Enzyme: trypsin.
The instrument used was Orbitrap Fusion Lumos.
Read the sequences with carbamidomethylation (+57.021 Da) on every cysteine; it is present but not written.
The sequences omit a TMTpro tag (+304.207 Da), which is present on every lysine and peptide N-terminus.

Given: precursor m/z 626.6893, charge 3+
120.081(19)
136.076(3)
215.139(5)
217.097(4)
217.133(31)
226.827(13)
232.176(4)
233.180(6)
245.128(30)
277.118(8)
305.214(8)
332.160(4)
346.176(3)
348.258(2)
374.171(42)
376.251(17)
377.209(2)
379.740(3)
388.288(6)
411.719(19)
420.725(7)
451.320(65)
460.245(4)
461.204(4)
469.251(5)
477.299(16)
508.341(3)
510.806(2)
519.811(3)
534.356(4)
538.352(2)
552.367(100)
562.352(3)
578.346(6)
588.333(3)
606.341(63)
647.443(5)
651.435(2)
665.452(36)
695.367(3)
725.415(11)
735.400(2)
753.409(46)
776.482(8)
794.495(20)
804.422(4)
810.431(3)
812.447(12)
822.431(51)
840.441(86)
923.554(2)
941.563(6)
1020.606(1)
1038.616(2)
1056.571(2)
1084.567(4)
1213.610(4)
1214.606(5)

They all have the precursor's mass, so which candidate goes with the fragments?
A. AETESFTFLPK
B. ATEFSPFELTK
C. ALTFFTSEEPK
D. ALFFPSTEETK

The answer is ATEFSPFELTK, option B.

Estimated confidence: 99%
Peak labels:
m/z 451.320: y1 +K
m/z 552.367: y2 +T
m/z 665.452: y3 +L
m/z 794.495: y4 +E
m/z 941.563: y5 +F
m/z 1038.616: y6 +P
m/z 519.811: y6^2+
m/z 376.251: b1 +A
m/z 477.299: b2 +T
m/z 606.341: b3 +E
m/z 753.409: b4 +F
m/z 840.441: b5 +S
m/z 1084.567: b7 +PF
m/z 1213.610: b8 +E
m/z 534.356: y2-H2O
m/z 647.443: y3-H2O
m/z 776.482: y4-H2O
m/z 923.554: y5-H2O
m/z 1020.606: y6-H2O
m/z 510.806: y6-H2O^2+
m/z 588.333: b3-H2O
m/z 735.400: b4-H2O
m/z 822.431: b5-H2O
m/z 348.258: a1
m/z 578.346: a3
m/z 725.415: a4
m/z 812.447: a5
m/z 1056.571: a7
m/z 215.139: internal-LT
m/z 217.133: internal-PF-CO
m/z 245.128: internal-PF
m/z 277.118: internal-EF
m/z 332.160: internal-FSP
m/z 374.171: internal-PFE
m/z 461.204: internal-EFSP
m/z 120.081: immonium F
m/z 305.214: whole tag
m/z 1214.606: b8 isotope